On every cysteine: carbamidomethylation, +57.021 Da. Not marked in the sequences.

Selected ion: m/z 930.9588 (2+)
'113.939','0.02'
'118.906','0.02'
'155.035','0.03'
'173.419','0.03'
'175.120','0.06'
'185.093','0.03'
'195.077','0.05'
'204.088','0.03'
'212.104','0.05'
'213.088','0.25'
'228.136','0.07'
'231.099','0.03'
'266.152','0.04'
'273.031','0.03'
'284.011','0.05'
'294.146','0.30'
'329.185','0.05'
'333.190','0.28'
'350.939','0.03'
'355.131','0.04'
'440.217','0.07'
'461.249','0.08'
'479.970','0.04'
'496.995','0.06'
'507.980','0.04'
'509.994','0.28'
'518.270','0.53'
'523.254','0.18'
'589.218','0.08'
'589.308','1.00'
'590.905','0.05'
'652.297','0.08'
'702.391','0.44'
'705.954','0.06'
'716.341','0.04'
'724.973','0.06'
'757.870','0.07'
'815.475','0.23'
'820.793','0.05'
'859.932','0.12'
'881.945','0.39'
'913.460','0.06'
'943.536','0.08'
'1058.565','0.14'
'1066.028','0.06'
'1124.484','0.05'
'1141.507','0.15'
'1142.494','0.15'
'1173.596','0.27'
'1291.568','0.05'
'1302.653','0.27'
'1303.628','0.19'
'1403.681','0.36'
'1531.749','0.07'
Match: [Acetyl]-TSVQTEDDQLIAGQSAR
Reliability: near certain, 99%
Modifications: acetylation on the N-terminus
Formula: C75H125N23O32
Calculated mass: 1859.8861 Da
Precursor error: +9.1 ppm
Matched intensity: 59%
Cleavages seen: 13 of 16
Ion assignments: y1 175.120 | b2-H2O 213.088 | VQ internal 228.136 | b2 231.099 | VQT internal 329.185 | y3 333.190 | b4-H2O 440.217 | y4 461.249 | y5 518.270 | y6 589.308 | y7 702.391 | y8 815.475 | y9 943.536 | y10 1058.565 | b10-H2O 1141.507 | b10-NH3 1142.494 | y11 1173.596 | y13 1403.681 | y14 1531.749

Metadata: The sample was obtained from Homo sapiens. Peptides were generated by digestion with trypsin. The technique used to fragment the peptides was HCD.